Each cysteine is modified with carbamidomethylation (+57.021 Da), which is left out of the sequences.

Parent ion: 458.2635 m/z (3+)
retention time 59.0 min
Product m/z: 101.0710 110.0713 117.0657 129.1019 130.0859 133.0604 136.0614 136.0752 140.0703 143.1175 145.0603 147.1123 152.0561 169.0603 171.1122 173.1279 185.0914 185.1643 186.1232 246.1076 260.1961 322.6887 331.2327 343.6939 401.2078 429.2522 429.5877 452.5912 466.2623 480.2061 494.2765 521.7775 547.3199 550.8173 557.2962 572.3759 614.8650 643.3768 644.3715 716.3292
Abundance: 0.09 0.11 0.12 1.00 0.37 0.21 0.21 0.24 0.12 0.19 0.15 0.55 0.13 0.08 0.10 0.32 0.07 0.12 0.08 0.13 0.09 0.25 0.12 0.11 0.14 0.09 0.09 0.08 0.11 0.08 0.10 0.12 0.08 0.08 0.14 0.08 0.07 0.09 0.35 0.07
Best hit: SGKLKGDDLQAIK
Probability: 0.99
Molecular formula: C59H105N17O20
Matched intensity: 55%
Bonds covered: 9 of 12
Precursor neutral mass: 1371.769 Da
Order not shown by the fragments: K5-D7, L9-Q10
Fragment assignments:
Imm-Q 101.0710
a2 117.0657
y1-H2O 129.1019
y1-NH3 130.0859
b2 145.0603
y1 147.1123
y2 260.1961
y3 331.2327
b7(2+) 343.6939
b8(2+) 401.2078
y12(3+) 429.2522
y12(3+) 13C 429.5877
parent-NH3(3+) 452.5912
y9(2+) 494.2765
b10(2+) 521.7775
y10(2+) 550.8173
b11(2+) 557.2962
y5 572.3759
y11(2+) 614.8650
y12(2+) 643.3768

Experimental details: Sampled organism(s): Homo sapiens. Sample details: strain: K562; material: nuclei; treatment: UV crosslinking; dose: 0.4 J/cm2 UVC; extract: serial poly(A) RNA interactome capture; method: nanoLC-MS/MS Q Exactive Plus, data-dependent; fraction: strong anion exchange pH 11. Digest: trypsin. These are HCD spectra.